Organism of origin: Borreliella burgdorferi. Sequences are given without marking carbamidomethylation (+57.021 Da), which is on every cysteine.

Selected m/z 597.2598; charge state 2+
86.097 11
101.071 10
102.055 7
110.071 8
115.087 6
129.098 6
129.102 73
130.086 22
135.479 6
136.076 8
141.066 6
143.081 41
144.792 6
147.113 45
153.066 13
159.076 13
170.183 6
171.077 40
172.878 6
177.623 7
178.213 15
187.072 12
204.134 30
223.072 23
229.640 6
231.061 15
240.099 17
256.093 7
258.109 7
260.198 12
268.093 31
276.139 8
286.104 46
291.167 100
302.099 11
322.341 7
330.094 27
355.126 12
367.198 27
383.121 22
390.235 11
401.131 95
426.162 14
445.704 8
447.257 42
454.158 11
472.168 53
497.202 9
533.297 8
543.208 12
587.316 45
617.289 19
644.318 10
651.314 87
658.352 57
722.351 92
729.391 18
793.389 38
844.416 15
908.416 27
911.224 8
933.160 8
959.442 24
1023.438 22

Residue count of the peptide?
Number of residues: 11.

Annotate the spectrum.
imm(E) at 102.055, y1-H2O at 129.102, y1-NH3 at 130.086, y1 at 147.113, a2 at 187.072, y2 at 204.134, a3 at 258.109, b3-H2O at 268.093, b3 at 286.104, b4-H2O at 383.121, b4 at 401.131, y8-H2O^2 at 445.704, b5-H2O at 454.158, b5 at 472.168, y6-CH4SO at 658.352, y6 at 722.351, y7-CH4SO at 729.391, y7 at 793.389, y8-CH4SO at 844.416, y8 at 908.416

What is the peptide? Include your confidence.
* [+42.0106]-N[+0.9840]GADAKEM[+15.9949]NGK [99%]